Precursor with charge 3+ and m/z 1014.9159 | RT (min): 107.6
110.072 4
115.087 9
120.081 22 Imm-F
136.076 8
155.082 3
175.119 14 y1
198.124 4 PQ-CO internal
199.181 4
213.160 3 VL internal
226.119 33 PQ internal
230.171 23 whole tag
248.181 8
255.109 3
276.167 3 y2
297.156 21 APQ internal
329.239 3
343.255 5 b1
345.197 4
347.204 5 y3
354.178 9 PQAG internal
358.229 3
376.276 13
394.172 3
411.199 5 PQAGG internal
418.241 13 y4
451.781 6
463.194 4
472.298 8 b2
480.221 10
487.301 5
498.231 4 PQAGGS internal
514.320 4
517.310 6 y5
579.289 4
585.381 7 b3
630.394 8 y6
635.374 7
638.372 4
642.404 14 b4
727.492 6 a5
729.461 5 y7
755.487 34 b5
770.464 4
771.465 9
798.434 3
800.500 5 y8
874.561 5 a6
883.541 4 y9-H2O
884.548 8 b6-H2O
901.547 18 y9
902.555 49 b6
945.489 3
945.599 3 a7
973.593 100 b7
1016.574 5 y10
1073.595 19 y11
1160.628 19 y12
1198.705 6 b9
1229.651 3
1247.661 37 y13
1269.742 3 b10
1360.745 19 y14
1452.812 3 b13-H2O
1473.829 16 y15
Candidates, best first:
1. (tmt)-LELGLFAPQAGGSVLISSGDTAVLVAATR | 90%
Molecular formula: C133[13C]4H229N34[15N]O42
Share of listed intensity explained: 81%
Backbone bonds with an ion: 24 of 28

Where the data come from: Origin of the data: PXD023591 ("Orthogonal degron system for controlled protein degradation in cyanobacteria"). Sample species: Synechococcus elongatus PCC 7942 = FACHB-805. Proteins were subjected to digestion with trypsin.